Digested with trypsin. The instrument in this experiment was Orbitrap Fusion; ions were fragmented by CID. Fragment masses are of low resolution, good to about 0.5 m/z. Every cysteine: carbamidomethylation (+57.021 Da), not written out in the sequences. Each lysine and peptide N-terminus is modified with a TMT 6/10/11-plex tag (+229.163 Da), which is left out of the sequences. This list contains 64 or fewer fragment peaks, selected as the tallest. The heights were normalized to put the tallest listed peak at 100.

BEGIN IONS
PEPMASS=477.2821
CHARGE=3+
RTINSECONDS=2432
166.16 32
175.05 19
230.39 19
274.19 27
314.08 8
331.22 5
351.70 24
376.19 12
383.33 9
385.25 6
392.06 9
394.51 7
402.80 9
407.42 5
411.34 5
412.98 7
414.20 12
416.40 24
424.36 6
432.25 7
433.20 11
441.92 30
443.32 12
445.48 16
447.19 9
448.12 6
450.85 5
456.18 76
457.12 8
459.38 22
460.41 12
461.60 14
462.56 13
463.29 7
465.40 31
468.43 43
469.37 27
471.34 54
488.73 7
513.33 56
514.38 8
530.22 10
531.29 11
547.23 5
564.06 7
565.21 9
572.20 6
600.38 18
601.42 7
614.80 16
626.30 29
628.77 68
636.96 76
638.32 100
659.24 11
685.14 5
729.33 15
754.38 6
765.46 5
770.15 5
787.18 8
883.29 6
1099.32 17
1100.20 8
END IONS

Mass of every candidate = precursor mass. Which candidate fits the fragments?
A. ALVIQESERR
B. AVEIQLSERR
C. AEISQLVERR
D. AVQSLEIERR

A, namely ALVIQESERR.

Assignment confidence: almost certain
Fragment matches:
* 166.16 = y2^2+
* 175.05 = y1
* 274.19 = y4^2+
* 331.22 = y2
* 402.80 = y6^2+
* 414.20 = b2
* 433.20 = b6-H2O^2+
* 459.38 = y7^2+
* 471.34 = parent-H2O^3+
* 513.33 = b3
* 514.38 = b3 M+1
* 530.22 = y4-NH3
* 547.23 = y4
* 565.21 = y9^2+
* 626.30 = b4
* 628.77 = b9^2+
* 659.24 = y5-NH3
* 754.38 = b5
* 883.29 = b6